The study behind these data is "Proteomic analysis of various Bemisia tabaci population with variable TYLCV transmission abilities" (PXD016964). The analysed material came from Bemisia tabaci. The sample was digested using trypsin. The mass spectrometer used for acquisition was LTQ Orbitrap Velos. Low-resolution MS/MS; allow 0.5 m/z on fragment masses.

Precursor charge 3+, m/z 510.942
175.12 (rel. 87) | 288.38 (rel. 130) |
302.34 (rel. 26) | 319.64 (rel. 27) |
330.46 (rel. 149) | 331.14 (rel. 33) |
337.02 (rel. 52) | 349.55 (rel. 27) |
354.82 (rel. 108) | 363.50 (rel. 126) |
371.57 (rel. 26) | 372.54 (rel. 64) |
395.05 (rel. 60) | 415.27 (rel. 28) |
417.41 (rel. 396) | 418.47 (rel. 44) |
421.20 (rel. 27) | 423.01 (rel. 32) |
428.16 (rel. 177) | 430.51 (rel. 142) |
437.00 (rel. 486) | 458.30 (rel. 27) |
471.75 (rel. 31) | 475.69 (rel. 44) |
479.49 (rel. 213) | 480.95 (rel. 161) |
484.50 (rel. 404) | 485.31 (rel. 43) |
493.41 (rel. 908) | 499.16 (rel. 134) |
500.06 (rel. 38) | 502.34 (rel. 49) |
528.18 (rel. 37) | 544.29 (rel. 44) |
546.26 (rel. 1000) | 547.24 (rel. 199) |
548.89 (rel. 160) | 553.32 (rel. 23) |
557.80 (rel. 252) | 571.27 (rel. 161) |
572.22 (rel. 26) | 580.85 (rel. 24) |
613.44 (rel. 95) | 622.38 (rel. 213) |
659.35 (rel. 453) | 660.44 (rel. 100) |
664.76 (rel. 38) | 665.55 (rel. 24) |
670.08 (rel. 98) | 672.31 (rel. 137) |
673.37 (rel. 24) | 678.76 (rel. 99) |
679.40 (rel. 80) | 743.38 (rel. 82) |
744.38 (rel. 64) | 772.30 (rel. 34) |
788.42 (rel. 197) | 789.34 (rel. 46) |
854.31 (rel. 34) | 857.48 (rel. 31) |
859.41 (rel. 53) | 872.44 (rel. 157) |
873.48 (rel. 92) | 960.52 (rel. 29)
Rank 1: KNQSLTAELEEIR [99%]
Modifications: none | Chemical formula: C64H111N19O24 | Calculated mass: 1529.8049 Da | Bonds covered: 10 of 12 | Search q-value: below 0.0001 | From protein: Myosin tail domain-containing protein (BEMITA_LOCUS10627, A0A9P0ADE7) | Residues the ladder does not order: K1-Q3
Peak annotations:
546.26 y4
493.41 b9(2+)
437.00 b8(2+)
659.35 y5
484.50 b9-H2O(2+)
417.41 y3
557.80 b10(2+)
622.38 b11(2+)
547.24 y4 iso1
788.42 y6
428.16 b8-NH3(2+) or b8-H2O(2+)
480.95 y8(2+)
571.27 b5
548.89 b10-H2O(2+)
872.44 b8
330.46 y5(2+)
430.51 y7(2+)
672.31 b6
660.44 y5 iso1
678.76 b12(2+)
670.08 b12-H2O(2+)
613.44 b11-H2O(2+)
873.48 b8 iso1
175.12 y1
743.38 b7
859.41 y7
789.34 y6 iso1
418.47 y3 iso1
960.52 y8
458.30 b4
572.22 b5 iso1
580.85 y10(2+)
673.37 b6 iso1
553.32 b5-H2O